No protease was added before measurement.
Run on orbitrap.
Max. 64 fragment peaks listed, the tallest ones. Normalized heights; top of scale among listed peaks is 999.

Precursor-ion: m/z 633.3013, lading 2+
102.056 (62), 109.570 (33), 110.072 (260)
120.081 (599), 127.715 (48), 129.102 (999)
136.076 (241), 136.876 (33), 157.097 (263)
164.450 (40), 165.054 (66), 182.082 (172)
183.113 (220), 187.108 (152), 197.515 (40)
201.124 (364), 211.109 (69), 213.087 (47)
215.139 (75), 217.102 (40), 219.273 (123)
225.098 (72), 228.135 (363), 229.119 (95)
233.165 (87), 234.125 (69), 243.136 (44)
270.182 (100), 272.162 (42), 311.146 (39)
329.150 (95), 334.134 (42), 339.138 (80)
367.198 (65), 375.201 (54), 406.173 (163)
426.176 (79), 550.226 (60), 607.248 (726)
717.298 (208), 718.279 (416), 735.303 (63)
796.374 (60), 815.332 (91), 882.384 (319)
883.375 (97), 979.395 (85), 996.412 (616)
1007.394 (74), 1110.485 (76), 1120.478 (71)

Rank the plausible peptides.
  GVINFQGGSHSY, 99%

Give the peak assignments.
129.102 -> a2; 607.248 -> y6; 996.412 -> y9; 120.081 -> imm. F; 718.279 -> y7-NH3; 228.135 -> IN internal; 882.384 -> y8; 157.097 -> b2; 110.072 -> imm. H; 136.076 -> imm. Y; 717.298 -> y7-H2O; 182.082 -> y1; 406.173 -> y3; 270.182 -> b3; 979.395 -> y9-NH3; 225.098 -> SH internal; 367.198 -> b4-NH3; 735.303 -> y7; 550.226 -> y5; 375.201 -> INF internal

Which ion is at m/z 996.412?
m/z 996.412 = y9; the last 9 residues (NFQGGSHSY), charge 1+.

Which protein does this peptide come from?
Transient receptor potential cation channel subfamily M member 7 (TRPM7, Q96QT4), residues 93 to 104.